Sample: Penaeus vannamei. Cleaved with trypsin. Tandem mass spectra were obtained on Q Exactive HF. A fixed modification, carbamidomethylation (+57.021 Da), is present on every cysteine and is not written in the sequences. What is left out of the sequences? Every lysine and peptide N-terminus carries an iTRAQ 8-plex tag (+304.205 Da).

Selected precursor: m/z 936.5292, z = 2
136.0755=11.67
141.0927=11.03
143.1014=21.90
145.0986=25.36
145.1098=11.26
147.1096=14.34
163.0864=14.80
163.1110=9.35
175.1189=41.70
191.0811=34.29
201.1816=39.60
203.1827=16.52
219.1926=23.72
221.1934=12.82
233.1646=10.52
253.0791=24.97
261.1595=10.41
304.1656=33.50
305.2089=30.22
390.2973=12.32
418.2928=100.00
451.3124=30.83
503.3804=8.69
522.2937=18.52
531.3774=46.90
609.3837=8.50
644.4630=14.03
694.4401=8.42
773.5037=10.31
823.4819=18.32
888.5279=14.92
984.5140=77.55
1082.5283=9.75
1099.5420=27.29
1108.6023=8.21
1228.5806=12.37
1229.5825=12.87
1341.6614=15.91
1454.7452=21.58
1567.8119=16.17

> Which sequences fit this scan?
1. LLLEN(deam)GYIESFLR (firm, 99%)

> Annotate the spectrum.
175.1189 -> y1, 522.2937 -> y4, 984.5140 -> y8, 1099.5420 -> y9, 1228.5806 -> y10, 1341.6614 -> y11, 1454.7452 -> y12, 418.2928 -> b1, 531.3774 -> b2, 644.4630 -> b3, 773.5037 -> b4, 888.5279 -> b5, 1108.6023 -> b7, 1567.8119 -> b11-17, 390.2973 -> a1, 503.3804 -> a2, 233.1646 -> internal-FL-28, 261.1595 -> internal-FL, 136.0755 -> Y immonium, 305.2089 -> tag ion, 1229.5825 -> y10 isotope

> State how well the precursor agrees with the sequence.
The computed m/z is 936.5246; the error is therefore +4.9 ppm.

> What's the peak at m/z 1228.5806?
m/z 1228.5806 is due to y10, that is, the last 10 residues (ENGYIESFLR), charge 1+.

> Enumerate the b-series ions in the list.
b1, b2, b3, b4, b5 and b7.

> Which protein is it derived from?
Uncharacterized protein (C7M84_015073, A0A3R7MPM2), residues 323 to 335.